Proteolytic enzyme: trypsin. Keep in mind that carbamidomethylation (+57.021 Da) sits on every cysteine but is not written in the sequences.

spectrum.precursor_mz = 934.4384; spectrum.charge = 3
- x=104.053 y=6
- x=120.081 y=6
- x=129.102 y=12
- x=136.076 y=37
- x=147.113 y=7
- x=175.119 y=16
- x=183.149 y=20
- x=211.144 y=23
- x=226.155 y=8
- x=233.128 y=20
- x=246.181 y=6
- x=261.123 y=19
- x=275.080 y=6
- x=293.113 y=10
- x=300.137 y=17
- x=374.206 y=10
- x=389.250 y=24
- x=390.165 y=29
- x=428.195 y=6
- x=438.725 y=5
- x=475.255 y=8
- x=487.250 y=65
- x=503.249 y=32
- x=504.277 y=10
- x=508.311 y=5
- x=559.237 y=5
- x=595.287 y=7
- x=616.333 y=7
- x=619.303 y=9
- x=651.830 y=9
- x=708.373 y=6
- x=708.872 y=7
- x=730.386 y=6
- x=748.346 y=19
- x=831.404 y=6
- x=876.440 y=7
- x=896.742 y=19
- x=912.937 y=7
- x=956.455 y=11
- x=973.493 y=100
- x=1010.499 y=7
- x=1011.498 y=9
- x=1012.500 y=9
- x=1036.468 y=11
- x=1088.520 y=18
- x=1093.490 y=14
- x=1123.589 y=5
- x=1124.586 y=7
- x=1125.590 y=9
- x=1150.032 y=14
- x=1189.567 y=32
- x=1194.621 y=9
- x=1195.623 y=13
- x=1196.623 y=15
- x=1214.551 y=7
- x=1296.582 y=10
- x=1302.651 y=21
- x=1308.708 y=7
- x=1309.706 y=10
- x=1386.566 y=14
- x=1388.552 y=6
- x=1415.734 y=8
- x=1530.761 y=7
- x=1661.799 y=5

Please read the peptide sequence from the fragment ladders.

The precursor at m/z 934.4384, charge 3+, has a neutral mass of 2800.293 Da.

Stepping through the y ions from the C-terminus, beginning from water plus a proton (19.018):
y1 175.119: +156.101 = R
y3 389.250: +214.131 = possibly L/I + T
y4 504.277: +115.027 = D
y5 619.303: +115.026 = D
y6 748.346: +129.043 = E
y7 876.440: +128.094 = K
y8 973.493: +97.053 = P
y9 1088.520: +115.027 = D
y10 1189.567: +101.047 = T
y11 1302.651: +113.084 = L/I
y12 1415.734: +113.083 = L/I
y13 1530.761: +115.027 = D
y14 1661.799: +131.038 = M
From the end of the y ladder to the whole peptide (MH+): 1139.50 = a gap of unknown composition

b series, reading in from the N-terminus, initial value a proton (1.007):
b2 211.144: +210.137 = possibly L/I + P
b3 374.206: +163.062 = Y
b4 503.249: +129.043 = E
b5 616.333: +113.084 = L/I
b ion 1386.566: +770.233 = a gap of unknown composition

Across the two ladders, b 616.333 to the complement of y 1661.799: 524.18 = a gap of unknown composition

Putting the steps together: <210.137>YEL<524.18>MDLLTDPKEDD<214.131>R. This is not a full sequence. L stands for leucine or isoleucine, which have the same mass.

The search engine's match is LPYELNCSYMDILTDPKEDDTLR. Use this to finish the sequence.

Gap 210.137 -> LP (210.137)
Gap 524.18 -> NC[+57.0215]SY (524.169)
Gap 214.131 -> TL (214.132)
Total: 2800.294 Da calculated, 2800.293 Da from the precursor.

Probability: 99%
Peak identities:
104.053	M immonium
136.076	Y immonium
175.119	y1
183.149	a2
211.144	b2
226.155	int PK
233.128	int PY-CO
261.123	int PY
275.080	int NC
293.113	int YE
374.206	b3
389.250	y3
390.165	int PYE
438.725	y7^2
475.255	a4
487.250	y8^2
503.249	b4
504.277	y4
595.287	y10^2
616.333	b5
619.303	y5
651.830	y11^2
708.373	y12^2
708.872	y12^2 M+1
748.346	y6
831.404	y14^2
876.440	y7
896.742	y22^3
912.937	y15^2
956.455	y16^2
973.493	y8
1036.468	y17^2
1088.520	y9
1093.490	y18^2
1150.032	y19^2
1189.567	y10
1214.551	y20^2
1302.651	y11
1386.566	b11
1415.734	y12
1530.761	y13
1661.799	y14